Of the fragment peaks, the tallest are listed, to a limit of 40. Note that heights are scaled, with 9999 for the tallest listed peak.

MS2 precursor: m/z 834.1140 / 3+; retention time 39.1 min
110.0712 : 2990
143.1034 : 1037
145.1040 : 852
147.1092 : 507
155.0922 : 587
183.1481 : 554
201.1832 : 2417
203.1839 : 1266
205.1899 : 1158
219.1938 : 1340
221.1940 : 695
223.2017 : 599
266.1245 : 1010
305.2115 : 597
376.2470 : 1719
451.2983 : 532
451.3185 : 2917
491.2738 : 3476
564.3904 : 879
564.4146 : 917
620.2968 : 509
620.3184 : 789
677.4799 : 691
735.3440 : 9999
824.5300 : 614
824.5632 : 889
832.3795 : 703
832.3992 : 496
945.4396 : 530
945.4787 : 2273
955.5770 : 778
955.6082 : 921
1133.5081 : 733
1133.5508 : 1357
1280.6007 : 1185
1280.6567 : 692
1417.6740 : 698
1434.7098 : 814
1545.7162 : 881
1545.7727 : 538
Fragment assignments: 451.32 [y1 +K(+304.21)], 677.48 [y3 +LL], 824.56 [y4 +F], 955.61 [y5 +M], 376.25 [b1 +(+304.21)-A], 491.27 [b2 +D], 620.32 [b3 +E], 735.34 [b4 +D], 832.40 [b5 +P], 945.48 [b6 +I], 1133.55 [b8 +MG], 1280.60 [b9 +F], 1417.67 [b10 +H], 1545.72 [b11 +Q], 266.12 [internal HQ], 110.07 [immonium H], 305.21 [whole tag]
Matches:
* (+304.21)-ADEDPIMGFHQMFLLK(+304.21) (near certain)
Molecular formula: C100[13C]14H178N26[15N]2O30S2
Monoisotopic mass: 2499.3115 Da
Error: +3.4 ppm
Explained intensity: 63%
Source protein: NTF2-related export protein (NUTF2, A0ABI7W8F0)
Observed mass: 2499.320 Da

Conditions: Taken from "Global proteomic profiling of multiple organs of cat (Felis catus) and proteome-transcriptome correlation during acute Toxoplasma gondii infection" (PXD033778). Source species: Felis catus. Sample details: time: 7 days post-infection. Enzyme used for proteolysis: trypsin. Acquisition was done on TripleTOF 5600.